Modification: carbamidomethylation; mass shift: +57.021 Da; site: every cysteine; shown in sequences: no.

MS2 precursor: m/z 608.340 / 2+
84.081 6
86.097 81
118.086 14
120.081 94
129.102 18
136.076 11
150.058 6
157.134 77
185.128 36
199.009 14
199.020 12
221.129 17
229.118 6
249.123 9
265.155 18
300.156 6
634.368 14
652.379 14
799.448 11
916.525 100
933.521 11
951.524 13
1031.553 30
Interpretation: ALDPTRPVTFV - moderate, 75%
Observed mass: 1214.665 Da
Peaks accounted for: y_8 (916.525), imm(F) (120.081), imm(L/I) (86.097), a_2 (157.134), b_2 (185.128), y_9 (1031.553), y_2 (265.155), int TF-CO (221.129), int PTRPVT (652.379), y_1 (118.086), b_9 (951.524), b_9-H2O (933.521), int TF (249.123), b_3 (300.156), int LD (229.118)

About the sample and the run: The sample derives from Rattus norvegicus. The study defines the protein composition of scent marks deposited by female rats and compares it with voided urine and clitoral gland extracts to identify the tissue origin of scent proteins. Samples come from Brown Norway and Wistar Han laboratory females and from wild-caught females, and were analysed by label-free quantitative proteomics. Recorded for this sample: method: nanoLC-MS/MS, data-dependent acquisition, label-free. The digesting enzyme was trypsin.